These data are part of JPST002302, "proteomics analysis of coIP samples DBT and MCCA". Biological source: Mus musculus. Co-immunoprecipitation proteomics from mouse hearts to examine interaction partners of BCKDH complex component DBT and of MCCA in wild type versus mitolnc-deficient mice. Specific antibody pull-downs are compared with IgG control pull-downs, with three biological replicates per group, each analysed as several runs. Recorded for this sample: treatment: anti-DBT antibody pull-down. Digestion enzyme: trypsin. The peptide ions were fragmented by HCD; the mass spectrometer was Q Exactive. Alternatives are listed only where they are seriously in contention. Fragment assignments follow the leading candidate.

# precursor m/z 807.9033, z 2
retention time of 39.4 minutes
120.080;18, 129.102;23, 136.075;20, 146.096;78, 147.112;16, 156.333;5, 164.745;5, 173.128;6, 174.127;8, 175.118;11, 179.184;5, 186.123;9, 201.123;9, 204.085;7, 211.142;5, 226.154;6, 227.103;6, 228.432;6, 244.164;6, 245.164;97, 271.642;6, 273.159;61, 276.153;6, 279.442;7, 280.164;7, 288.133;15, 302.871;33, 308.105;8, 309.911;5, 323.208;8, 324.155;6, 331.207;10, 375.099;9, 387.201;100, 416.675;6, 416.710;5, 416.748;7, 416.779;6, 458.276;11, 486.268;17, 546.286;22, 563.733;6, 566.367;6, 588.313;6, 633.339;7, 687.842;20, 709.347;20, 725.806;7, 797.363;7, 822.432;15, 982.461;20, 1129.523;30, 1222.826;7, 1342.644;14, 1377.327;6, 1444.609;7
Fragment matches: 147.112 = y1, 276.153 = y2, 546.286 = y5, 709.347 = y6, 822.432 = y7, 982.461 = y8, 1129.523 = y9, 1342.644 = y11, 273.159 = b2, 387.201 = b3, 486.268 = b4, 633.339 = b5, 129.102 = y1-H2O, 245.164 = a2, 458.276 = a4, 308.105 = internal FC[Carbamidomethyl], 120.080 = immonium F, 136.075 = immonium Y
Hits:
* [Delta:H(2)C(2)]-VFNVFC[Carbamidomethyl]LYGNVEK 85%
* something else 15%
Error: +0.5 ppm | Intensity explained: 57% | Bond coverage: 9 of 12 | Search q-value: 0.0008 | Source protein: Heterogeneous nuclear ribonucleoprotein L (Hnrnpl, Q8R081) | Position in protein: 396-408 | Order not fixed by the main ion series: V1-F2, G9-V11